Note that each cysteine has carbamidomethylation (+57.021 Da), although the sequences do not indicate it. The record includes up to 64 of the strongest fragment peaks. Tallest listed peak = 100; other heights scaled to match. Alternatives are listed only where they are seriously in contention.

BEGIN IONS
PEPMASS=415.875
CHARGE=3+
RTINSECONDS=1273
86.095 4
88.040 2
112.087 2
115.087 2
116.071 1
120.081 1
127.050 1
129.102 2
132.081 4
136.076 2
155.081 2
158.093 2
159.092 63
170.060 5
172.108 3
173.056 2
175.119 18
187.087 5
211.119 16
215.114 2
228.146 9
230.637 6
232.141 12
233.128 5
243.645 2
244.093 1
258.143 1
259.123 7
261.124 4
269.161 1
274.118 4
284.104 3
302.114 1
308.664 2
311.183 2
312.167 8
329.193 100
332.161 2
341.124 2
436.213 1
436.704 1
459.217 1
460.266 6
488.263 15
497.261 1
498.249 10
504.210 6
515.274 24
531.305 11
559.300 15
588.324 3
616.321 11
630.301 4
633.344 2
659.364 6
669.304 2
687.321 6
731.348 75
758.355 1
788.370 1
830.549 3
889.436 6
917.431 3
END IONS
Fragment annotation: 175.119 y_1, 232.141 y_2, 329.193 y_3, 515.274 y_4, 258.143 y_4^2+, 630.301 y_5, 687.321 y_6, 758.355 y_7, 228.146 b_2, 488.263 b_4, 559.300 b_5, 616.321 b_6, 308.664 b_6^2+, 731.348 b_7, 917.431 b_8, 459.217 b_8^2+, 158.093 y_1-NH3, 215.114 y_2-NH3, 311.183 y_3-H2O, 312.167 y_3-NH3, 497.261 y_4-H2O, 498.249 y_4-NH3, 211.119 b_2-NH3, 460.266 a_4, 531.305 a_5, 588.324 a_6, 889.436 a_8, 155.081 internal PG, 173.056 internal GD, 233.128 internal PY-CO, 244.093 internal AGD, 261.124 internal PY, 274.118 internal DW-CO, 302.114 internal DW, 332.161 internal PYA, 504.210 internal PYAGD, 88.040 imm(D), 112.087 imm(R-NH3), 136.076 imm(Y), 159.092 imm(W)
Suggested sequence: ARPYAGDWPGR
Reliability: 0.99
Molecular formula: C56H80N18O15; Monoisotopic mass: 1244.6051 Da; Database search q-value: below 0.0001; From protein: Multicopper oxidase (SMACR_02760, A0A8S8ZI09); Position in protein: 429-439; Organism: Sordaria macrospora; Precursor neutral mass: 1244.603 Da; Stretches of unproven order: A1-R2, P3-Y4

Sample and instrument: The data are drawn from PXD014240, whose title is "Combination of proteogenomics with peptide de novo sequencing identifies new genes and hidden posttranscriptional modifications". Organism: Sordaria macrospora. Conditions of this sample: strain: R19027 (wild type); genotype: wild type; genome: PRJNA391581; material: mycelium; time: 7 days; medium: BMM liquid medium; method: trypsin digestion, pH 8. The peptides come from proteins digested with trypsin.